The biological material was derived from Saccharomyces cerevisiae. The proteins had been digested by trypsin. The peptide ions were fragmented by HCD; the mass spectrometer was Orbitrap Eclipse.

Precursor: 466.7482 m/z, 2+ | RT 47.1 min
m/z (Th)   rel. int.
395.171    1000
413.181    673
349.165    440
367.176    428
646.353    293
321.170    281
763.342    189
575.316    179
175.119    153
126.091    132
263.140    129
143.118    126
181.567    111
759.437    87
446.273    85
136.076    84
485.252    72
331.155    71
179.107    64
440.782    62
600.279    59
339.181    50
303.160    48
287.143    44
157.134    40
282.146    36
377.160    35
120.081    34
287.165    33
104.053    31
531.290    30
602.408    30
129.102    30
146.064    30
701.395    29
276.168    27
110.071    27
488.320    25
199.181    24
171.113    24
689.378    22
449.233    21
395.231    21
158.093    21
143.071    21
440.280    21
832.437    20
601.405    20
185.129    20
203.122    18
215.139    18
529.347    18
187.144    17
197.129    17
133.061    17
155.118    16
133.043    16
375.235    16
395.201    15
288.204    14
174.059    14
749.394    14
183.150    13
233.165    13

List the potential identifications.
[Acetyl]-MLAEK[Acetyl]TR (near certain)

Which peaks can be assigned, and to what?
104.053	Imm-M
126.091	Imm-K(ac)-NH3
143.118	Imm-K(ac)
146.064	a1
158.093	y1-NH3
174.059	b1
175.119	y1
276.168	y2
287.143	b2
446.273	y3
575.316	y4
646.353	y5
759.437	y6

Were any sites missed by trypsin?
None were missed.

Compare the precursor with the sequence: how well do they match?
The deviation from the calculated m/z of 466.7471 is +2.3 ppm.